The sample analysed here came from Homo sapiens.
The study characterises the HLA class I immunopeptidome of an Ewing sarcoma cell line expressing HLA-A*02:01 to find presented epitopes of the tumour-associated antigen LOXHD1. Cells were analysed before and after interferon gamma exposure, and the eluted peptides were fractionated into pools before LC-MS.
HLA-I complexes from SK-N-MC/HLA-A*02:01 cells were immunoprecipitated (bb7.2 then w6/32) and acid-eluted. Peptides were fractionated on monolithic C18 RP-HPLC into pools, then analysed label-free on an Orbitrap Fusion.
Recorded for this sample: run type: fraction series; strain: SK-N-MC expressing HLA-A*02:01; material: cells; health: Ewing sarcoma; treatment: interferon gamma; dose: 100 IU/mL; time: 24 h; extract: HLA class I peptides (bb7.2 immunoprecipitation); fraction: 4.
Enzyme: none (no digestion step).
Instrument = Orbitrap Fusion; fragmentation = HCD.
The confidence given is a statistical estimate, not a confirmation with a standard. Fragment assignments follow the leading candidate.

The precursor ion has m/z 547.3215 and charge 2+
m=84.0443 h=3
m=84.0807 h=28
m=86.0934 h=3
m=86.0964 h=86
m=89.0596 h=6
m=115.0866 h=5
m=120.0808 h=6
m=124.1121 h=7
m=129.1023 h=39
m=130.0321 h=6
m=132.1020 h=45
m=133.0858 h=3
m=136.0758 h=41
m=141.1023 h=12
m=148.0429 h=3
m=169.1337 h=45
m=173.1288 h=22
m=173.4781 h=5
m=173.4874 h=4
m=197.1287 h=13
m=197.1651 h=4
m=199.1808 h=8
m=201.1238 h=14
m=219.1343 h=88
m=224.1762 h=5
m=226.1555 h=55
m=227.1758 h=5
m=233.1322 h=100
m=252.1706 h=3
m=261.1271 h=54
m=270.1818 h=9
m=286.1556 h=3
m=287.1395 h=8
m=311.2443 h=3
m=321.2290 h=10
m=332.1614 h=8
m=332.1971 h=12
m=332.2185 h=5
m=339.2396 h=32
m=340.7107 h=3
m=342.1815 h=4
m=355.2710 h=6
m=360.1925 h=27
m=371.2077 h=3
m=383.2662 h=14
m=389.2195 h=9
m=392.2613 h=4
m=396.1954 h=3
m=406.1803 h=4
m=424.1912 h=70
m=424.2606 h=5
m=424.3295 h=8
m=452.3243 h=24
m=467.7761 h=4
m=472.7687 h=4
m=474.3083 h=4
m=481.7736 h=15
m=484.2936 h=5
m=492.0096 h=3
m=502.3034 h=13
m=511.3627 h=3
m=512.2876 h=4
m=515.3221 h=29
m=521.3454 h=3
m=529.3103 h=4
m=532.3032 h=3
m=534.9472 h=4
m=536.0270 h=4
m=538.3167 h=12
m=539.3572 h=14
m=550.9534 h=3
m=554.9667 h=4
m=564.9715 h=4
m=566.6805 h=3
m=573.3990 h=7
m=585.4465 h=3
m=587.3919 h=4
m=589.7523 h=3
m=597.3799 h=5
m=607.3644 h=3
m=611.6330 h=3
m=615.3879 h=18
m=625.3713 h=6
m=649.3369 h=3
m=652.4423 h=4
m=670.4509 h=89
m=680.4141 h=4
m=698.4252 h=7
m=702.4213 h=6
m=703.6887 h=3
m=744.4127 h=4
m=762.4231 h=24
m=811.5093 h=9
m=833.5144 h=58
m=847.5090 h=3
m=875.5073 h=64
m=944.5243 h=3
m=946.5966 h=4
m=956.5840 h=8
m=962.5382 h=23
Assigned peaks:
  132.10 y1
  219.13 y2
  332.22 y3
  573.40 y5
  670.45 y6
  833.51 y7
  946.60 y8
  261.13 b2
  424.19 b3
  649.34 b5
  762.42 b6
  875.51 b7
  962.54 b8
  481.77 b8²⁺
  201.12 y2-H2O
  652.44 y6-H2O
  197.13 b2-CH4SO
  360.19 b3-CH4SO
  406.18 b3-H2O
  698.43 b6-CH4SO
  744.41 b6-H2O
  811.51 b7-CH4SO
  944.52 b8-H2O
  472.77 b8-H2O²⁺
  233.13 a2
  396.20 a3
  847.51 a7
  515.32 parent-CH4SO²⁺
  538.32 parent-H2O²⁺
  199.18 int(LI-CO)
  226.16 int(PK)
  227.18 int(LI)
  339.24 int(PKL)
  355.27 int(KLI)
  389.22 int(YPK)
  452.32 int(PKLI)
  502.30 int(LYPK)
  539.36 int(PKLIS)
  84.08 immonium K-NH3
  86.10 immonium L/I
  136.08 immonium Y
Top candidate: M(+15.99)LYPKLISL
Posterior probability: 0.99
Mods: oxidation on M1 | Elemental formula: C52H88N10O13S | Precursor mass error: +2.9 ppm | Intensity explained: 74% | Bond coverage: 8 of 8 | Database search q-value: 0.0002 | Protein match: Cytosolic carboxypeptidase-like protein 5 (AGBL5, Q8NDL9) | Protein positions: 459-467 | Taxon: Homo sapiens | Observed mass: 1092.628 Da | Residues whose order the peaks leave open: none